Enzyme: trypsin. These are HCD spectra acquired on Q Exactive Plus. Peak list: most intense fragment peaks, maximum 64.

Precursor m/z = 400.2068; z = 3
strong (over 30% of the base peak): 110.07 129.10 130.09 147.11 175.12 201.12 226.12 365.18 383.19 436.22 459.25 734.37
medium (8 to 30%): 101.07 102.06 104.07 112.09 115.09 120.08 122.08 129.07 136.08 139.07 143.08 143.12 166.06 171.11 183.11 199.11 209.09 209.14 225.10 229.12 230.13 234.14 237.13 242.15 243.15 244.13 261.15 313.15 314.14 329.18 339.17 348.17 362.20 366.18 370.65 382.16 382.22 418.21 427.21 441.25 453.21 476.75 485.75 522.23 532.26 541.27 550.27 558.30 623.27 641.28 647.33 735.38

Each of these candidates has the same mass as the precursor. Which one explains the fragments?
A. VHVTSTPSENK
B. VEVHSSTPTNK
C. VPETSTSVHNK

B, that is, VEVHSSTPTNK.

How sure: 99%
Matched peaks:
147.11  y1
261.15  y2
362.20  y3
459.25  y4
230.13  y4++
647.33  y6
734.37  y7
436.22  y8++
485.75  y9++
550.27  y10++
229.12  b2
129.10  y1-H2O
130.09  y1-NH3
243.15  y2-H2O
244.13  y2-NH3
441.25  y4-H2O
427.21  y8-H2O++
476.75  y9-H2O++
541.27  y10-H2O++
201.12  a2
171.11  internal TP-CO
199.11  internal TP
209.14  internal VH-CO
225.10  internal HS
237.13  internal VH
313.15  internal PTN
348.17  internal EVH-H2O
366.18  internal EVH
453.21  internal EVHS
102.06  immonium E
110.07  immonium H